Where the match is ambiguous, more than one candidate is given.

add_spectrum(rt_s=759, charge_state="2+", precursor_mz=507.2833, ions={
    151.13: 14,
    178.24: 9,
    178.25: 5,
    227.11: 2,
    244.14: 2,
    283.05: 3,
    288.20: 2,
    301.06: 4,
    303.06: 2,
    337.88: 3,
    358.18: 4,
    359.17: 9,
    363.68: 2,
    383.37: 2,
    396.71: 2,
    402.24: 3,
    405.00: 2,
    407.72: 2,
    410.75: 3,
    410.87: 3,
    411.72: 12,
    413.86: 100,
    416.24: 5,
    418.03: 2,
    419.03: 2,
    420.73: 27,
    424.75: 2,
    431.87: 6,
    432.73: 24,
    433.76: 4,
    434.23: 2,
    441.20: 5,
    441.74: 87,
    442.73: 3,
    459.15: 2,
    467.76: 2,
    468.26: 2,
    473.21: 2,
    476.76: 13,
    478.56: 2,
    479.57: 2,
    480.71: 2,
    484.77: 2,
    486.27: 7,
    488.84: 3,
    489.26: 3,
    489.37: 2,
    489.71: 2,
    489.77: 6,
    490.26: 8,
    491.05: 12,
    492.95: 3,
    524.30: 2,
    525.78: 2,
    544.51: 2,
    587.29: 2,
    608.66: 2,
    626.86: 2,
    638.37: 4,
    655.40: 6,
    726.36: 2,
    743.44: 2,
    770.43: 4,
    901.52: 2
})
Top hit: SRDNPRRL (very strong, 99%)
Modified residues: none
Elemental formula: C40H72N18O13
Calculated mass: 1012.5526 Da
Precursor error: -0.6 ppm
Explained intensity: 32%
Bond coverage: 5 of 7
Organism: Homo sapiens
Neutral mass: 1012.552 Da
Order taken from the database: S1-R2, P5-R6
Explained peaks:
mz,ion
288.20,y2 +RL
655.40,y5 +NPR
770.43,y6 +D
244.14,b2 +SR
359.17,b3 +D
473.21,b4 +N
726.36,b6 +PR
363.68,b6²⁺
441.74,b7²⁺ +R
638.37,y5-NH3
227.11,b2-NH3
432.73,b7-H2O²⁺
524.30,internal NPRR

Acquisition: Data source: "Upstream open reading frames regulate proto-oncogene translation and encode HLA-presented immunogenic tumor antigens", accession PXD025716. Sample species: Homo sapiens. The sample: material: CD34-enriched hematopoietic progenitor cells from mobilized blood; clinical group: benign (no hematological malignancy); extract: HLA class I peptides (W6/32 immunoaffinity); method: nano-LC-MS/MS, Orbitrap Fusion Lumos, CID, positive. Protease digestion: not performed. Ions fragmented via CID.